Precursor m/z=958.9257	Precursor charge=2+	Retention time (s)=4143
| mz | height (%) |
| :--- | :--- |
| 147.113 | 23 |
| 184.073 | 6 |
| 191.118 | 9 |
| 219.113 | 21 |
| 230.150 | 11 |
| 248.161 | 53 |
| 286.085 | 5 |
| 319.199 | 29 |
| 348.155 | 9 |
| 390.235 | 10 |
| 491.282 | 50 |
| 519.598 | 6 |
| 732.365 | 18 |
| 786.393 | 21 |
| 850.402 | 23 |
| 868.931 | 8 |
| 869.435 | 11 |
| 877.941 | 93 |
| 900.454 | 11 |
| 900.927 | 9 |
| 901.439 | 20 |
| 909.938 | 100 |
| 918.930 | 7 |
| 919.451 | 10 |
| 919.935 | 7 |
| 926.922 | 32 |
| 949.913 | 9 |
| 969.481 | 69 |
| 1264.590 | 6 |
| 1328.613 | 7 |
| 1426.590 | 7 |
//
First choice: FAEVERPAS[Phospho]PM[Oxidation]DTAATK (high, 99%)
Elemental formula: C78H126N21O31PS | Mass error: -1.0 ppm | Share of listed intensity explained: 68% | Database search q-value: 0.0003 | Observed mass: 1915.837 Da | Order not fixed by the main ion series: F1-A2, V4-R6, P7-A8, P10-D12
Fragment annotation: 147.113: y1+ | 191.118: a2+ | 219.113: b2+ | 230.150: y2-H2O+ | 248.161: y2+ | 319.199: y3+ | 348.155: b3+ | 390.235: y4+ | 491.282: y5+ | 732.365: b6+ | 850.402: y8+ | 900.454: b8+ | 909.938: prec-H3PO4++ | 926.922: prec-CH4SO++ | 949.913: prec-H2O++ | 969.481: b9-H3PO4+

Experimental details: Sample origin: Caenorhabditis elegans. Sample details: material: whole animals, neuronal proteins labelled by TurboID; genotype: pan-neuronal pkc-1(A160E) gain of function; pan-neuronal TurboID; time: young adult; extract: streptavidin-enriched proteins, phosphopeptides. Digested with trypsin. Peptides were fragmented with HCD and the spectra were recorded on Q Exactive HF.